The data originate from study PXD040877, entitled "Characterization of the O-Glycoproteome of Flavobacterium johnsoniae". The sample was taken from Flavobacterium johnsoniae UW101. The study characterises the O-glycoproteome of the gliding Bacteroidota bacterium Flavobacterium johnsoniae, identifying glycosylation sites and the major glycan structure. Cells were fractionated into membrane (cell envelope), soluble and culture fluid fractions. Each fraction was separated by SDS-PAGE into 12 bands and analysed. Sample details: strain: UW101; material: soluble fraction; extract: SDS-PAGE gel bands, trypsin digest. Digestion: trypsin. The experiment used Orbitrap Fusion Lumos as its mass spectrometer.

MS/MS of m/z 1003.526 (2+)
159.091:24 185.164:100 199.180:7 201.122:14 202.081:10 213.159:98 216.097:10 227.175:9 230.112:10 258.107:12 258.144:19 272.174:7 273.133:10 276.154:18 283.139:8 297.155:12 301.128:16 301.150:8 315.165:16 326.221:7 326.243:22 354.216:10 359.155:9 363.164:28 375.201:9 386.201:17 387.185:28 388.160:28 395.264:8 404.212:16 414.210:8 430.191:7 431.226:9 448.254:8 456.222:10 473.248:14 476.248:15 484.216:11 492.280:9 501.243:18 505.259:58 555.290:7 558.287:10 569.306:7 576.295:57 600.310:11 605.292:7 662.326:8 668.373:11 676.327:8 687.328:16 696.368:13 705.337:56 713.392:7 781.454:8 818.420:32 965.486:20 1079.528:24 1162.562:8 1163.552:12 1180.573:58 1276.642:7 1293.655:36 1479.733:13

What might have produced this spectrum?
VILSNWITNFIEATQEK
Est. probability: 0.99
Other contenders: none close

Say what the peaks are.
276.154,y2
404.212,y3
505.259,y4
576.295,y5
705.337,y6
818.420,y7
965.486,y8
1079.528,y9
1180.573,y10
1293.655,y11
1479.733,y12
213.159,b2
326.243,b3
713.392,b6
258.144,y2-H2O
386.201,y3-H2O
387.185,y3-NH3
558.287,y5-H2O
687.328,y6-H2O
1162.562,y10-H2O
1163.552,y10-NH3
1276.642,y11-NH3
395.264,b4-H2O
696.368,b6-NH3
185.164,a2
199.180,IL-CO internal
201.122,LS internal
202.081,SN internal
216.097,TN internal
227.175,IL internal
230.112,TQ internal
258.107,QE internal
273.133,NW-CO internal
283.139,ATQ-H2O internal
297.155,LSN-H2O internal
301.128,NW internal
301.150,ATQ internal
315.165,LSN internal
359.155,TQE internal
363.164,TNF internal
375.201,NFI internal
388.160,SNW internal
414.210,NWI internal
430.191,EATQ internal
476.248,ITNF internal
501.243,LSNW internal
159.091,immonium W

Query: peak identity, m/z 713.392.
m/z 713.392, ion b6, the first 6 residues (VILSNW), charge 1+.

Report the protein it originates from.
3-methyl-2-oxobutanoate dehydrogenase (2-methylpropanoyl-transferring) (Fjoh_4512, A5FBA2), residues 422 to 438.

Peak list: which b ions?
b2, b3 and b6.